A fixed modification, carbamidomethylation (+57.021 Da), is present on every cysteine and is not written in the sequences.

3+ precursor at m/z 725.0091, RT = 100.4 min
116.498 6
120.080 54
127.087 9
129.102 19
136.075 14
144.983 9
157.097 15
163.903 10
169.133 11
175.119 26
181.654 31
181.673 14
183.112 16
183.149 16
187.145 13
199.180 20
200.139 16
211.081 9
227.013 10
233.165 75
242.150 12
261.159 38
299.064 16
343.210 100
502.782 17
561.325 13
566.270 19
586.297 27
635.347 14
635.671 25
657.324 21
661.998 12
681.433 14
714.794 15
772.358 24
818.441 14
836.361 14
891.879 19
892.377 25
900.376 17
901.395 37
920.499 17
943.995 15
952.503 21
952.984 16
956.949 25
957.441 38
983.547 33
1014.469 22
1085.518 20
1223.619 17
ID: LFLQCAW(+31.99)HALEDAGADPAR
Probability: 0.85
Chemical formula: C95H141N27O30S
Precursor error: -0.2 ppm
Explained intensity: 50%
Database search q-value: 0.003
Protein match: Phenolphthiocerol/phthiocerol polyketide synthase subunit E (ppsE, P9WQE1)
Protein positions: 94-112
Organism: Mycobacterium tuberculosis
Stretches of unproven order: L1-F2, C5-H8, G14-D16, P17-A18
Interpreted peaks:
- 120.080: imm. F
- 175.119: y1
- 233.165: a2
- 242.150: int(LQ)
- 261.159: b2
- 343.210: y3
- 586.297: y6
- 657.324: y7
- 772.358: y8
- 836.361: y15++
- 891.879: y16-NH3++
- 892.377: y16-NH3++ iso1
- 900.376: y16++
- 901.395: y9
- 956.949: y17++
- 1014.469: y10
- 1085.518: y11

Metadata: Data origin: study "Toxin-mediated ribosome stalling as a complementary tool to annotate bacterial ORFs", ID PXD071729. Taxon: Mycobacterium tuberculosis H37Rv. Proteins were digested with trypsin. The measurements were made on Orbitrap Eclipse.